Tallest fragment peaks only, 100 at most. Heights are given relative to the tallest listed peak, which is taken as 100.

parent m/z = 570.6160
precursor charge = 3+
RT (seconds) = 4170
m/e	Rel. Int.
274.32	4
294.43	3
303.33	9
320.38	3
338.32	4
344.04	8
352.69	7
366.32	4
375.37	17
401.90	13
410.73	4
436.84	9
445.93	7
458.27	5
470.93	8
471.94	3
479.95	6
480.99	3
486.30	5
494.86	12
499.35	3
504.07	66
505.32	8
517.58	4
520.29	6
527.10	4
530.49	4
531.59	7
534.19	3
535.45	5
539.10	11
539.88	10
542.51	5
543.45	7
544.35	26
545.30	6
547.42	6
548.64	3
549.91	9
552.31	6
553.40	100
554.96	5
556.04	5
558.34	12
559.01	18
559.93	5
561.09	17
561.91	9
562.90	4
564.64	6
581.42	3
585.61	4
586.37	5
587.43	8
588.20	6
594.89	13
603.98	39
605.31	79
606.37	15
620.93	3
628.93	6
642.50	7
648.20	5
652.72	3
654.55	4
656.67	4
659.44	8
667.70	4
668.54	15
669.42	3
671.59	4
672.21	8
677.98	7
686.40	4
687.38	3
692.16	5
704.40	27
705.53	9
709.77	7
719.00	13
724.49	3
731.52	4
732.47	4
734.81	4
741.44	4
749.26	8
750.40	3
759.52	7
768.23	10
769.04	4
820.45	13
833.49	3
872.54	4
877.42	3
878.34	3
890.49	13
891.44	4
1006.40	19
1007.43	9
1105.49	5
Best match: KDFEQTAGEVTETVR 99%
Calculated mass: 1708.8268 Da; Error: -0.4 ppm; Matched intensity: 59%; Bond coverage: 10 of 14; Measured neutral mass: 1708.826 Da; Order not shown by the fragments: K1-E4, Q5-T6
Explained peaks:
553.40  b10(2+)
605.31  y5
504.07  b9(2+) or y4
603.98  b11(2+)
704.40  y6
544.35  b10-H2O(2+)
1006.40  b9
375.37  y3 or b6(2+)
606.37  y5+i
668.54  b12(2+)
890.49  y8
594.89  b11-H2O(2+)
401.90  b7-H2O(2+)
820.45  b7
719.00  b13(2+)
494.86  b9-H2O(2+)
768.23  b14(2+)
436.84  y8-H2O(2+)
705.53  y6+i
1007.43  b9+i
303.33  y5(2+)
659.44  b12-H2O(2+)
749.26  b6
520.29  b4
1105.49  b10
891.44  y8+i
274.32  y2
877.42  b8
750.40  b6+i
833.49  y7

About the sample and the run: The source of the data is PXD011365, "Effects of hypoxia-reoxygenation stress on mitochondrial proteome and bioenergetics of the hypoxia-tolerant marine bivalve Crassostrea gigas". The analysed material came from Magallana gigas. The study asks how hypoxia-reoxygenation stress changes mitochondrial function and the mitochondrial proteome and phosphoproteome of the hypoxia-tolerant Pacific oyster. Gill mitochondria from oysters exposed to normoxia (control), 24 h hypoxia, or hypoxia followed by 1 h reoxygenation were analysed. Total mitochondrial proteome (n=3 per condition) and phosphoprotein-enriched fractions (n=5 per condition) were measured. Sample conditions: material: gill mitochondria; extract: phosphoprotein-enriched mitochondrial proteins. Protease used: trypsin. The spectra were recorded with CID fragmentation. Fragment masses are of low resolution, good to about 0.5 m/z.